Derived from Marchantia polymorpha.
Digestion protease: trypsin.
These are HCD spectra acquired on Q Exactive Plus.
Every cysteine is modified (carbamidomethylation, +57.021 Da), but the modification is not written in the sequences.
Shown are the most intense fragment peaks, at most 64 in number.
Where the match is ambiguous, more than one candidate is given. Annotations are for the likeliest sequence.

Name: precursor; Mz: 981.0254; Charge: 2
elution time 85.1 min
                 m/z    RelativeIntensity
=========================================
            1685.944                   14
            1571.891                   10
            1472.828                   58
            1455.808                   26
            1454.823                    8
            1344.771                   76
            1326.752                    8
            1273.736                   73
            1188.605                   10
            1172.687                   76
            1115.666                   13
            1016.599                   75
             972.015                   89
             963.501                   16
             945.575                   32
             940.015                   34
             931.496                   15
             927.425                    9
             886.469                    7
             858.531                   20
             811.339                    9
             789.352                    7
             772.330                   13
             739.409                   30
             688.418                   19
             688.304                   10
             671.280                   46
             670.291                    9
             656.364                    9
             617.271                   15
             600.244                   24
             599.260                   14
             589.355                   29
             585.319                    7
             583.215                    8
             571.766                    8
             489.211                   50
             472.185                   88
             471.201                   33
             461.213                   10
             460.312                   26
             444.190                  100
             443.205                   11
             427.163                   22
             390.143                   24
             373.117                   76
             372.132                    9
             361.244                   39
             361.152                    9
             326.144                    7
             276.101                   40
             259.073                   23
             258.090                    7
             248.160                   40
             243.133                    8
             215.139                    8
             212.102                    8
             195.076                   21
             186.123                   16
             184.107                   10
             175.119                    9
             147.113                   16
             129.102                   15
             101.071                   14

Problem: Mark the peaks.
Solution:
972.015	precursor-H2O++
472.185	b4-NH3
373.117	b3-NH3
1172.687	y12
1344.771	y14
1016.599	y10
1273.736	y13
1472.828	y15
489.211	b4
671.280	b6-NH3
248.160	y2
276.101	b2
361.244	y3
471.201	b4-H2O
589.355	y5
460.312	y4
1455.808	y15-NH3
390.143	b3
600.244	b5-NH3
259.073	b2-NH3
858.531	y8
688.418	y6
147.113	y1
617.271	b5
129.102	y1-H2O
1685.944	y17
101.071	a1
599.260	b5-H2O
1115.666	y11
772.330	b7-NH3
1571.891	y16
461.213	a4
688.304	b6
361.152	int. M(+15.99)NV
372.132	b3-H2O
670.291	b6-H2O
927.425	b9-H2O
1454.823	y15-H2O
212.102	b2-CH4SO
1326.752	y14-H2O
215.139	int. IT
258.090	b2-H2O
789.352	b7
326.144	b3-CH4SO

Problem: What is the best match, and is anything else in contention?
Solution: QM(+15.99)NVQATGVASGLVEVITK (high)

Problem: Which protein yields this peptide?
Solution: Uncharacterized protein (AXG93_93s1490, A0A176WSB2), residues 181 to 199 (other genes whose proteins hold it: 1).

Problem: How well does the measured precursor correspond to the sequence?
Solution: Expected m/z 981.0222; deviation +3.2 ppm.